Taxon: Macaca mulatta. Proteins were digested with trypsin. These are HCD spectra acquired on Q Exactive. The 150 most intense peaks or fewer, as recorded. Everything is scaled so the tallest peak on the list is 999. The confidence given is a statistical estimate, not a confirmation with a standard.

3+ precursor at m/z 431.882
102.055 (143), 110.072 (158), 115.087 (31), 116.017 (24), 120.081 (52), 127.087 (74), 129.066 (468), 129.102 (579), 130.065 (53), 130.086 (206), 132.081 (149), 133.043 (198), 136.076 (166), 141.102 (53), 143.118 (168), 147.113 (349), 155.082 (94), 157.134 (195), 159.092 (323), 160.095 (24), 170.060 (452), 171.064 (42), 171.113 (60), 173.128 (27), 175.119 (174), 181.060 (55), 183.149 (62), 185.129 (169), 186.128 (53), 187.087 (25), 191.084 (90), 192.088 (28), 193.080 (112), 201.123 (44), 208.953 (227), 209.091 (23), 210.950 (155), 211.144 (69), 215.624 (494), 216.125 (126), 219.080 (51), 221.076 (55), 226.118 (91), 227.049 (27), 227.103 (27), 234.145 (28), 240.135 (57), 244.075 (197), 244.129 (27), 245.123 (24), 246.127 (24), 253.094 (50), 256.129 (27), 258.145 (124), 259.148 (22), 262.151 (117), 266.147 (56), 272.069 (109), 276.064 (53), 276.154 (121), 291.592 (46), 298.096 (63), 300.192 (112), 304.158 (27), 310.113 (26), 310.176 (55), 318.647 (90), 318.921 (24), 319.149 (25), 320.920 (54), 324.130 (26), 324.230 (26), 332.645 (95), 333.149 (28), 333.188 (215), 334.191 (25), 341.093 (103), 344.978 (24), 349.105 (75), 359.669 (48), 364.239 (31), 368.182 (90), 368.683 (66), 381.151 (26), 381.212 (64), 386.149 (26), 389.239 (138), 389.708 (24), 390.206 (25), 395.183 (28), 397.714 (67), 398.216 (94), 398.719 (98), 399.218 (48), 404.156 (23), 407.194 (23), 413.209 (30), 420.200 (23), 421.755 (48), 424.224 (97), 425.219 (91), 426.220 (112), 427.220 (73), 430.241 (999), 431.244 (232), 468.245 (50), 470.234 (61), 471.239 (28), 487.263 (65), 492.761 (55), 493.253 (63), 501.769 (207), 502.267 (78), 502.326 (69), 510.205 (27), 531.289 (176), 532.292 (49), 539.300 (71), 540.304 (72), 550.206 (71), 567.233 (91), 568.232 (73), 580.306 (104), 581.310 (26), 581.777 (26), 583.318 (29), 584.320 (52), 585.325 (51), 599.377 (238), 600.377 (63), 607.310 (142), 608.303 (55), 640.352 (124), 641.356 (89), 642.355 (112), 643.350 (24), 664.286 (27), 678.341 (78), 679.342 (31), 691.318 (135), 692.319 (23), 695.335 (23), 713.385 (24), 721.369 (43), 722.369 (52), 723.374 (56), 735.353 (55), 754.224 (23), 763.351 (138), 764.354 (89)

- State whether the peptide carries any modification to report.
  None.

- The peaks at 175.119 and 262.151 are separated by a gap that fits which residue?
  The gap equals 87.032 and corresponds to serine (S), which has a residue mass of 87.032.

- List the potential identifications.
  WAHDGPVTPASR, 0.99

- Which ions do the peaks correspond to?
  y(1): 175.119
y(2): 262.151
y(3): 333.188
y(4): 430.241
y(4)^2: 215.624
y(5): 531.289
y(5)^2: 266.147
b(3): 395.183
b(4): 510.205
b(5): 567.233
b(6): 664.286
b(6)^2: 332.645
b(7): 763.351
y(2)-NH3: 245.123
a(7): 735.353
int(PAS): 256.129
int(HDG): 310.113
int(AHD): 324.130
int(AHDG): 381.151
imm H: 110.072
imm W: 159.092
imm W iso1: 160.095
y(4)^2 iso1: 216.125
b(6)^2 iso1: 333.149
y(3) iso1: 334.191
y(4) iso1: 431.244
y(5) iso1: 532.292
b(7) iso1: 764.354

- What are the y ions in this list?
  y1, y2, y3, y4 and y5.

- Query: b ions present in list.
  b3, b4, b5, b6 and b7.

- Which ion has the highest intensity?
  The annotation at m/z 430.241 is y(4), which stands for the last 4 residues (PASR), charge 1+.